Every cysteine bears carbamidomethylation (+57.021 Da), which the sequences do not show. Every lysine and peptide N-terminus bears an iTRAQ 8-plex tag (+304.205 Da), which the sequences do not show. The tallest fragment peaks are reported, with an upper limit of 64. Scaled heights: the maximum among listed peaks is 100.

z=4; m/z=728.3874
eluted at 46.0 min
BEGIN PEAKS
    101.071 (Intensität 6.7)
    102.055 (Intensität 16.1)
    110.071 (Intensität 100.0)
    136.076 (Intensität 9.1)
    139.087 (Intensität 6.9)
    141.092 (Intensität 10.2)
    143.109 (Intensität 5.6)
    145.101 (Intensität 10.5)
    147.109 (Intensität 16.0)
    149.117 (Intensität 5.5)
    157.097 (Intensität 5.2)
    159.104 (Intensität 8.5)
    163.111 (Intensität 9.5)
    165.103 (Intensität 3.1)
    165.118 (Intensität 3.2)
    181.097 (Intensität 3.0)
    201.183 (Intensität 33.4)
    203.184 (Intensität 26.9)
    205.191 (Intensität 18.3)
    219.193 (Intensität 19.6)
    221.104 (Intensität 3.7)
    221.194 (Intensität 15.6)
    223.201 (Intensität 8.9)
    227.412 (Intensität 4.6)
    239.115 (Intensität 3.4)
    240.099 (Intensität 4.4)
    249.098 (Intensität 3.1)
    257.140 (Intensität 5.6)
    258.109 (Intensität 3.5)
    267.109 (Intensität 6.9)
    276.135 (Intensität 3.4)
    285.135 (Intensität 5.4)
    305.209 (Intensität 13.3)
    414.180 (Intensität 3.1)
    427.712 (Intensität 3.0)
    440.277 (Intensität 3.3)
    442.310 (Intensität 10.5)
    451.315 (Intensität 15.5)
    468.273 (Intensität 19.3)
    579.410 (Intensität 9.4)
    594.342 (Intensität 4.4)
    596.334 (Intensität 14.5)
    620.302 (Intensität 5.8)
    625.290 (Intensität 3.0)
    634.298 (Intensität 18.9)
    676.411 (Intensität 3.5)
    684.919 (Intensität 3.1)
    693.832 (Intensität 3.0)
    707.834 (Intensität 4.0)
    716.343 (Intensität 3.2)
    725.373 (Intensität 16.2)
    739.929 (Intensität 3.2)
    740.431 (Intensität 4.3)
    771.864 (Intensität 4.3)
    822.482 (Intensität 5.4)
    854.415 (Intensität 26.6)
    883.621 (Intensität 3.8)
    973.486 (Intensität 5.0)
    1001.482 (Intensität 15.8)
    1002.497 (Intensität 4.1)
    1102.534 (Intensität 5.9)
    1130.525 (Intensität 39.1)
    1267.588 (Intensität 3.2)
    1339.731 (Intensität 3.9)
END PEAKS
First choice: YQEEFEHFQQELDKK [near certain, 99%]
PTMs: only the fixed ones | Matched intensity: 62% | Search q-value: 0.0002 | Precursor neutral mass: 2909.520 Da
Matched peaks:
- Q immonium, 101.071
- E immonium, 102.055
- H immonium, 110.071
- Y immonium, 136.076
- internal-EH-CO, 239.115
- internal-QE-H2O, 240.099
- internal-EH-H2O, 249.098
- internal-HF-CO, 257.140
- internal-QE, 258.109
- internal-EH, 267.109
- internal-FQ, 276.135
- internal-HF, 285.135
- intact tag, 305.209
- a1, 440.277
- y2++, 442.310
- y1, 451.315
- b1, 468.273
- y9+++, 594.342
- b2, 596.334
- b7-H2O++, 625.290
- b7++, 634.298
- y6-NH3++, 676.411
- y6++, 684.919
- b8++, 707.834
- b3, 725.373
- y7-H2O++, 739.929
- y7-NH3++, 740.431
- b9++, 771.864
- y8++, 822.482
- b4, 854.415
- y2, 883.621
- a5, 973.486
- b5, 1001.482
- a6, 1102.534
- b6, 1130.525
- b7, 1267.588

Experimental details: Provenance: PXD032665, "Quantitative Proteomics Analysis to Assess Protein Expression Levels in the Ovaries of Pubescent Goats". Species sampled: Capra hircus. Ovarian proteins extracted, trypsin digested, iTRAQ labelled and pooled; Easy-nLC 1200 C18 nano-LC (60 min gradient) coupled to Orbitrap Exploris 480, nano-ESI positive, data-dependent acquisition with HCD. Sample conditions: strain: Anhui white goat; material: ovary; itraq mix: prepubertal and pubertal ovaries. Digestion was done with trypsin.